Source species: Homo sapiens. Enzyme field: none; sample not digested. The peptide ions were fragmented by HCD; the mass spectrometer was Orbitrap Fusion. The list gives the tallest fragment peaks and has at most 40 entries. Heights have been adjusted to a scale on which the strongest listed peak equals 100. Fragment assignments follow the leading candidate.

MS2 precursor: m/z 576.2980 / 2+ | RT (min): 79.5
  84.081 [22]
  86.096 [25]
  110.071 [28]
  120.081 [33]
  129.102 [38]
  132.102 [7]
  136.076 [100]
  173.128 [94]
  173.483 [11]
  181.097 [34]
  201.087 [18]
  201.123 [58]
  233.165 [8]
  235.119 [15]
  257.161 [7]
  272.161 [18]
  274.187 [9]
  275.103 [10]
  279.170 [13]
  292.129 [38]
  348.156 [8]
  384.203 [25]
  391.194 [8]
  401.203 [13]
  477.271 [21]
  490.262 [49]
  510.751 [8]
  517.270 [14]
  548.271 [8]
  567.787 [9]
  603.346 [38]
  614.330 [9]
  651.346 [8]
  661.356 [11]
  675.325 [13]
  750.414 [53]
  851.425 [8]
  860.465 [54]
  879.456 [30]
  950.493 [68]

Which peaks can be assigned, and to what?
* 132.102 = y1
* 279.170 = y2
* 477.271 = y4
* 614.330 = y5
* 860.465 = y7
* 292.129 = b2
* 675.325 = b5
* 510.751 = b8^2
* 275.103 = b2-17
* 567.787 = parent-17^2
* 384.203 = internal-FVH
* 86.096 = immonium L/I
* 110.071 = immonium H
* 120.081 = immonium F
* 136.076 = immonium Y

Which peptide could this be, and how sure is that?
YQFVHPTFL
Chance of being right: 99%
Probable second peptide in the scan: SLAEFISERV [z=2] - b2 201.123, b3 272.161, y2 274.187, b4 401.203, y4 490.262, b5 548.271, y5 603.346, b6 661.356, y6 750.414, y7 879.456, y8 950.493